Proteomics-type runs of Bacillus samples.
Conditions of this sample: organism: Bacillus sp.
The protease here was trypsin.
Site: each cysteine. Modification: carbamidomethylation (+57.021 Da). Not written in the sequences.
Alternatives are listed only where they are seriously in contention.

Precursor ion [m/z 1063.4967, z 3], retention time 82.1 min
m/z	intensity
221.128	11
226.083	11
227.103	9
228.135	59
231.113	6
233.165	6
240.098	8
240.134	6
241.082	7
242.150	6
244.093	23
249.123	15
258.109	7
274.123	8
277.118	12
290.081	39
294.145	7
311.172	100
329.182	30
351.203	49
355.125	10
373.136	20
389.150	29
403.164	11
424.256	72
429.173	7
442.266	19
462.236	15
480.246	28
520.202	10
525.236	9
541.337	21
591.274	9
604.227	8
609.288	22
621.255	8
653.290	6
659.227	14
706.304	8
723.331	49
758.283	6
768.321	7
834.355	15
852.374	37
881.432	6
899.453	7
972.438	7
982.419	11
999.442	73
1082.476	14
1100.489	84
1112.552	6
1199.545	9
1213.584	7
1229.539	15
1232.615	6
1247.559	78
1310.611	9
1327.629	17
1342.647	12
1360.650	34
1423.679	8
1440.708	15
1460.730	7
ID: NITIVDDQGNEQLCEVLFTFENEEFGK
Match confidence: 99%
Modifications: only the fixed ones
Theoretical neutral mass: 3187.4656 Da
Intensity explained: 86%
Bonds covered: 16 of 26
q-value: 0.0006
Observed mass: 3187.468 Da
Fragment ions: 351.203 -> y3; 480.246 -> y4; 609.288 -> y5; 723.331 -> y6; 852.374 -> y7; 999.442 -> y8; 1100.489 -> y9; 1247.559 -> y10; 1360.650 -> y11; 228.135 -> b2; 329.182 -> b3; 442.266 -> b4; 541.337 -> b5; 899.453 -> b8; 1199.545 -> b11; 1440.708 -> b13; 462.236 -> y4-H2O; 591.274 -> y5-H2O; 706.304 -> y6-NH3; 982.419 -> y8-NH3; 1082.476 -> y9-H2O; 1229.539 -> y10-H2O; 311.172 -> b3-H2O; 424.256 -> b4-H2O; 881.432 -> b8-H2O; 1423.679 -> b13-NH3; 221.128 -> internal FT-CO; 231.113 -> internal FT-H2O; 240.098 -> internal EQ-H2O; 242.150 -> internal QL; 244.093 -> internal DQ; 249.123 -> internal FT; 258.109 -> internal EQ; 274.123 -> internal LC; 277.118 -> internal FE; 290.081 -> internal CE; 355.125 -> internal ENE-H2O; 373.136 -> internal ENE; 389.150 -> internal CEV; 403.164 -> internal LCE; 429.173 -> internal QGNE; 520.202 -> internal FENE; 525.236 -> internal FTFE